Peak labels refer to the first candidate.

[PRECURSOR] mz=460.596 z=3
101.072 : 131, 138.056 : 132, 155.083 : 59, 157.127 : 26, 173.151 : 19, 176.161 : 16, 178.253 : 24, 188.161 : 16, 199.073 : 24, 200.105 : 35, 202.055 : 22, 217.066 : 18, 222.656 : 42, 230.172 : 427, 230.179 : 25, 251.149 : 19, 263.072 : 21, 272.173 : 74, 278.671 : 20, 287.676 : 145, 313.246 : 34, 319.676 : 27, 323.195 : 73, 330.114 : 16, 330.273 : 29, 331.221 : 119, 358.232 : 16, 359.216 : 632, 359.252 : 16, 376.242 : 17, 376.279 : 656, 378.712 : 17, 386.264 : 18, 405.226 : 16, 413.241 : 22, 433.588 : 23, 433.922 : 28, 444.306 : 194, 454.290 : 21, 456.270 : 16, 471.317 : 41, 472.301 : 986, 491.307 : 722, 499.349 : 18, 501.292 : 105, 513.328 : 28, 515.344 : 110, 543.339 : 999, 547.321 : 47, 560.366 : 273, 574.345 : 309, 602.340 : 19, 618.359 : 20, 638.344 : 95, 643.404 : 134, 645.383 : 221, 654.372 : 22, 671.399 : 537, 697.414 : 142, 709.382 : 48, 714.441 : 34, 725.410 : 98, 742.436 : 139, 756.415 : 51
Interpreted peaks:
- y1 +K(+229.16), 376.279
- y2 +D, 491.307
- y3 +M(+15.99), 638.344
- y3^2, 319.676
- y4 +A, 709.382
- b1 +(+229.16)-E, 359.216
- b2 +I, 472.301
- b3 +A, 543.339
- b4 +Q, 671.399
- b5 +A, 742.436
- y1-17, 359.252
- y3-64, 574.345
- y3-64^2, 287.676
- y4-64, 645.383
- b2-18, 454.290
- b4-17, 654.372
- b5-17, 725.410
- a1, 331.221
- a2, 444.306
- a3, 515.344
- a4, 643.404
- a5, 714.441
- AQ internal, 200.105
- M(+15.99)D internal, 263.072
- Q immonium, 101.072
- tag ion, 230.172
ID: (+229.16)-EIAQAM(+15.99)DK(+229.16) [near certain, 99%]
Modified residues: a TMT 6/10/11-plex tag on the N-terminus, oxidation on M6 and a TMT 6/10/11-plex tag on K8 | Calculated mass: 1378.7532 Da | Cleavages seen: 7 of 7 | Taxon: Desulfitobacterium hafniense | Measured neutral mass: 1378.766 Da | Order taken from the database: none

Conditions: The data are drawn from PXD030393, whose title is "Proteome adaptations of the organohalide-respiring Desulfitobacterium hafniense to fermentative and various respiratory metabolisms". Organism: Desulfitobacterium hafniense DCB-2. Sample conditions: strain: DCB-2; material: cells; extract: OFF-Gel peptide fraction; fraction: 01. enzyme=trypsin. Fragmentation was carried out by HCD, with Orbitrap Fusion Lumos as the instrument.